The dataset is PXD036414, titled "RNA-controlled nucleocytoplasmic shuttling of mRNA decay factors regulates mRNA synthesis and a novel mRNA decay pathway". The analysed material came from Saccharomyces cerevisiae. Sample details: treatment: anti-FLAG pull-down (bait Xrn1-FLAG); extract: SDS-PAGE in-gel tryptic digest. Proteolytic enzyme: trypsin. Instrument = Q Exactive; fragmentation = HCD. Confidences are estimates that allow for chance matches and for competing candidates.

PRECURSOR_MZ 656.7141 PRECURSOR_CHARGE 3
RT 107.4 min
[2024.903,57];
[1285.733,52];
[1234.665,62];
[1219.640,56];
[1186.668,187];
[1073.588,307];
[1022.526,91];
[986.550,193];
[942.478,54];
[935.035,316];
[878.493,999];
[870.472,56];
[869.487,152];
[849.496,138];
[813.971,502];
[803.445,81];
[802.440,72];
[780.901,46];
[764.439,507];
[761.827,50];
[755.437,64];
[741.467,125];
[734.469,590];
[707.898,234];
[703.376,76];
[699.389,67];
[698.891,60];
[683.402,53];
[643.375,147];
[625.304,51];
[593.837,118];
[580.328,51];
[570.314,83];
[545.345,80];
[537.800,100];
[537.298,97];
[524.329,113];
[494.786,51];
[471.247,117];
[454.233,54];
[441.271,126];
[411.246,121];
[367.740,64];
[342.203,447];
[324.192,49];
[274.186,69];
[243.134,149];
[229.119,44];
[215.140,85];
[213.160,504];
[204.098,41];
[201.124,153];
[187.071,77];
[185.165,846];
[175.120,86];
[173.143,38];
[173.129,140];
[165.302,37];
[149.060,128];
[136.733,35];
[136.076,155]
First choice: VLEVLEVLSHDPIIHVR (firm, 99%)
PTMs: none
Calculated mass: 1967.1204 Da
Mass error: +0.0 ppm
Protein: Ribosome biogenesis protein MAK21 (MAK21, Q12176)
Position in protein: 375-391
Measured neutral mass: 1967.120 Da
Peak identities: y1 175.12 | y2 274.19 | y3 411.25 | y4 524.33 | y6 734.47 | y6 2+ 367.74 | y7 849.50 | y8 986.55 | y9 1073.59 | y9 2+ 537.30 | y10 1186.67 | y10 2+ 593.84 | y11 1285.73 | y11 2+ 643.38 | y12 2+ 707.90 | y13 2+ 764.44 | y14 2+ 813.97 | y15 2+ 878.49 | y16 2+ 935.04 | b2 213.16 | b3 342.20 | b4 441.27 | b6 683.40 | b11 1234.67 | y12-H2O 2+ 698.89 | y12-NH3 2+ 699.39 | y13-H2O 2+ 755.44 | y15-H2O 2+ 869.49 | b3-H2O 324.19 | a2 185.17 | internal LS-CO 173.13 | internal LS 201.12 | internal LE-CO 215.14 | internal EV 229.12 | internal LE 243.13 | internal EVLE 471.25 | y9 2+ 13C 537.80